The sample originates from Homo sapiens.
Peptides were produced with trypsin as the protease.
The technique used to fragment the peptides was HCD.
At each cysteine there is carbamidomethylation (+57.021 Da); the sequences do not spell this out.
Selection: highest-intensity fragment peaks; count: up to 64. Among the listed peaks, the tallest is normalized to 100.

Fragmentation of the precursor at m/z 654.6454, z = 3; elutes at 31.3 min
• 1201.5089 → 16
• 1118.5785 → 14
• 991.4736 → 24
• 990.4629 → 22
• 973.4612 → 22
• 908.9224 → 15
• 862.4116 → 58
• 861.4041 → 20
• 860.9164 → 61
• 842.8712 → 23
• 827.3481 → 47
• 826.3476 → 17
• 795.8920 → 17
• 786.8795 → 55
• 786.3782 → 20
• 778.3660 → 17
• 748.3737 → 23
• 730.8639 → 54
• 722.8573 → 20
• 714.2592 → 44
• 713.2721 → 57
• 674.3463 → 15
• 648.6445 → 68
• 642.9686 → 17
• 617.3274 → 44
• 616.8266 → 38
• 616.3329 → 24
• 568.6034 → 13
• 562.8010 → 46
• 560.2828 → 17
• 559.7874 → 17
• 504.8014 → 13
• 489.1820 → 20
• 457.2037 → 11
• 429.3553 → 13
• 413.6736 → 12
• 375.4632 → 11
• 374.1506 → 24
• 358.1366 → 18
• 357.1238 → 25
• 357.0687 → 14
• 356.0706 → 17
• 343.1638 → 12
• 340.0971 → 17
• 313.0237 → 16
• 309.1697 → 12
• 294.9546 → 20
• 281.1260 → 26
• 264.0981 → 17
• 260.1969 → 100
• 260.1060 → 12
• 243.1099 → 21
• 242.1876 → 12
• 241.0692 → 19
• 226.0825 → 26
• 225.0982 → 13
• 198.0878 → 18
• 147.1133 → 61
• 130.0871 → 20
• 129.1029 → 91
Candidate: ADWERWKQNMQNDIK
Probability: 90%
Mods: none; Formula: C85H128N26O26S; Calculated mass: 1960.9214 Da; Error: -3.6 ppm; Species: Homo sapiens; Precursor neutral mass: 1960.914 Da; Residues whose order the peaks leave open: A1-E4, R5-W6, Q11-D13
Assigned peaks: y1 147.1133, y2 260.1969, y5 617.3274, y5^2 309.1697, y6 748.3737, y7 862.4116, y8 990.4629, y9 1118.5785, y9^2 559.7874, y11^2 730.8639, y1-H2O 129.1029, y1-NH3 130.0871, y2-H2O 242.1876, y12-H2O^2 786.3782, y12-NH3^2 786.8795, b6-H2O 826.3476, b6-NH3 827.3481, b13-H2O^2 842.8712, precursor-H2O^3 648.6445, internal QN 243.1099, internal MQ 260.1060, internal NDI 343.1638, internal QND 358.1366, internal QNM 374.1506, y8 isotope 991.4736